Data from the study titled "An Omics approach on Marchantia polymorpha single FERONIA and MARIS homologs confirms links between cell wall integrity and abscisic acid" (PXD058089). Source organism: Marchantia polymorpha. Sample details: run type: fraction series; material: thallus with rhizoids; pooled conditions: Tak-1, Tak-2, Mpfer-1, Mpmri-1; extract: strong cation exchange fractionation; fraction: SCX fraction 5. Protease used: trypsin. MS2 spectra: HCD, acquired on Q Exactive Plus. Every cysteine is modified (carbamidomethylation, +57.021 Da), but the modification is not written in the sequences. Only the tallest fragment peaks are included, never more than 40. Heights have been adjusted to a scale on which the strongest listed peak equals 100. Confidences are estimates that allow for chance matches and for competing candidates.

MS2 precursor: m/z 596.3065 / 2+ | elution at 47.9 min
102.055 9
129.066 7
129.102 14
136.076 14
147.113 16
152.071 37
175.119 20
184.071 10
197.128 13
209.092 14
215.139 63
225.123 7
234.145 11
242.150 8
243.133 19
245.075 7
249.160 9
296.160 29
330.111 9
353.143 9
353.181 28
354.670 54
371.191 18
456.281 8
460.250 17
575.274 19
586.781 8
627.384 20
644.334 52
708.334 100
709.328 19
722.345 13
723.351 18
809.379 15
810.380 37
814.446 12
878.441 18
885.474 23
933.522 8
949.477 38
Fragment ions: 175.12: y1 +R, 708.33: y6, 354.67: y6²⁺, 878.44: y8 +GL, 949.48: y9 +A, 243.13: b2 +EI, 371.19: b4 +AG, 644.33: y6-CH4SO, 814.45: y8-CH4SO, 885.47: y9-CH4SO, 225.12: b2-H2O, 296.16: b3-H2O, 353.18: b4-H2O, 102.06: a1, 215.14: a2, 129.07: internal-AG, 242.15: internal-IAG
Best candidate: EIAGLPM[Oxidation]TTSR
Confidence: 0.99
Chemical formula: C49H86N14O18S | Calculated mass: 1190.5965 Da | Bonds covered: 5 of 10 | Residues whose order the peaks leave open: E1-I2, P6-S10